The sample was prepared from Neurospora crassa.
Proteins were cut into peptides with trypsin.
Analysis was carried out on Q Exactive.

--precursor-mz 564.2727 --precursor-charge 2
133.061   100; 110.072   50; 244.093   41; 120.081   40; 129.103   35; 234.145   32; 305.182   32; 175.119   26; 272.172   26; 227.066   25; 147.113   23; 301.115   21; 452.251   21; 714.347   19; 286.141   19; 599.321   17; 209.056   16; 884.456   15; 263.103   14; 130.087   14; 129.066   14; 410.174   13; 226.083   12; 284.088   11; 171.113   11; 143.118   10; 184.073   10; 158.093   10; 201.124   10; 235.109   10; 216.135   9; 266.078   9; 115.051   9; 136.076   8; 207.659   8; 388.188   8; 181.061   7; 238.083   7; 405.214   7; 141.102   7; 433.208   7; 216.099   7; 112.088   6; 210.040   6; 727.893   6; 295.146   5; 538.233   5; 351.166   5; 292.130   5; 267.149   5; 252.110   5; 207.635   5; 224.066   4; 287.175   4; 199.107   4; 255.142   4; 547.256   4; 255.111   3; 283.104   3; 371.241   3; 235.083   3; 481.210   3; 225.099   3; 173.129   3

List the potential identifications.
DQGIDFFASK - secure, 99%

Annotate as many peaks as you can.
147.113 y1 | 234.145 y2 | 305.182 y3 | 452.251 y4 | 599.321 y5 | 714.347 y6 | 884.456 y8 | 244.093 b2 | 301.115 b3 | 129.103 y1-H2O | 130.087 y1-NH3 | 216.135 y2-H2O | 287.175 y3-H2O | 405.214 y7-H2O 2+ | 226.083 b2-H2O | 227.066 b2-NH3 | 283.104 b3-H2O | 284.088 b3-NH3 | 216.099 a2 | 143.118 internal GI-CO | 171.113 internal GI | 235.109 internal DF-CO | 263.103 internal DF | 267.149 internal FF-CO | 286.141 internal GID | 295.146 internal FF | 410.174 internal DFF | 433.208 internal GIDF | 481.210 internal DFFA | 120.081 immonium F

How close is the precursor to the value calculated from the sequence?
The calculated m/z is 564.2720, so the error is +1.2 ppm.

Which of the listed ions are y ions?
y1, y2, y3, y4, y5, y6 and y8.